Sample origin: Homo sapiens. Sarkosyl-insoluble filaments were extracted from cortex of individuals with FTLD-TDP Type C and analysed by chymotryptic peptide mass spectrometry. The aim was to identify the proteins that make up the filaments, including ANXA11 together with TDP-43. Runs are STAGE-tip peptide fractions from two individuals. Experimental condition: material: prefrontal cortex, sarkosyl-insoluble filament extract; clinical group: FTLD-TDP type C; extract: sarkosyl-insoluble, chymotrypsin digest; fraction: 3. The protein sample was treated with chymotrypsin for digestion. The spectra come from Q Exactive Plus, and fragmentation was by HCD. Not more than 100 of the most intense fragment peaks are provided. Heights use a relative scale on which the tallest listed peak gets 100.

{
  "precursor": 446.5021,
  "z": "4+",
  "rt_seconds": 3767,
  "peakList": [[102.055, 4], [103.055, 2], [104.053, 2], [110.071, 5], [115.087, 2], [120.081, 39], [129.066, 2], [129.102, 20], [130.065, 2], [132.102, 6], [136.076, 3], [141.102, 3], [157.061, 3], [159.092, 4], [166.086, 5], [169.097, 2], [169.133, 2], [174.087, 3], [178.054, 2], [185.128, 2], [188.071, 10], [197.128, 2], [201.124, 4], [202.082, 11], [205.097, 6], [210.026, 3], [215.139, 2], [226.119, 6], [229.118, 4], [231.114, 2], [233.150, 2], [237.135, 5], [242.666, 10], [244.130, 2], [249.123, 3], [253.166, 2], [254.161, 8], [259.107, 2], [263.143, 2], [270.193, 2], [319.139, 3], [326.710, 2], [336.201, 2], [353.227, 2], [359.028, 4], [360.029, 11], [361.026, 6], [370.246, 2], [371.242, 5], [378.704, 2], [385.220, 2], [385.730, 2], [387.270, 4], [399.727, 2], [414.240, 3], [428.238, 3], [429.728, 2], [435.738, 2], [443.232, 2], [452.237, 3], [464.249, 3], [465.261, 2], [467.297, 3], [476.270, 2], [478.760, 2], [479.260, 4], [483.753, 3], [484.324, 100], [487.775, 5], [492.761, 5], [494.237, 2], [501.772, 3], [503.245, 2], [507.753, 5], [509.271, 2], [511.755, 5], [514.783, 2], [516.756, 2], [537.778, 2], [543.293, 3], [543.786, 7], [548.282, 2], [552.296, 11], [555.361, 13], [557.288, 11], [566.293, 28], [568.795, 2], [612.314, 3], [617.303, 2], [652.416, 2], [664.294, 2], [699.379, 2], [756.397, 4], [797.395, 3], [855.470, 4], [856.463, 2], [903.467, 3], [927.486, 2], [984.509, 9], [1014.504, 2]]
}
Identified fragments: 132.102 is y1+ +L, 387.270 is y3+ +RV, 484.324 is y4+ +P, 242.666 is y4++, 555.361 is y5+ +A, 652.416 is y6+ +P, 326.710 is y6++, 270.193 is b2+ +IR, 385.220 is b3+ +D, 435.738 is b7++, 509.271 is b8++ +F, 537.778 is b9++ +G, 566.293 is b10++ +G, 370.246 is y3-NH3+, 467.297 is y4-NH3+, 253.166 is b2-NH3+, 557.288 is b10-H2O++, 141.102 is int PA-CO, 169.097 is int PA, 201.124 is int EV-CO, 205.097 is int FG, 226.119 is int GPA, 229.118 is int EV, 244.130 is int DK, 254.161 is int PR, 353.227 is int PRV, 102.055 is imm(E), 120.081 is imm(F)
Best match: IRDKEVEFGGPAPRVL (99%)
Molecular formula: C80H131N23O23 | Monoisotopic mass: 1781.9788 Da | Mass error: +0.3 ppm | Backbone bonds with an ion: 10 of 15 | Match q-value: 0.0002 | Species: Homo sapiens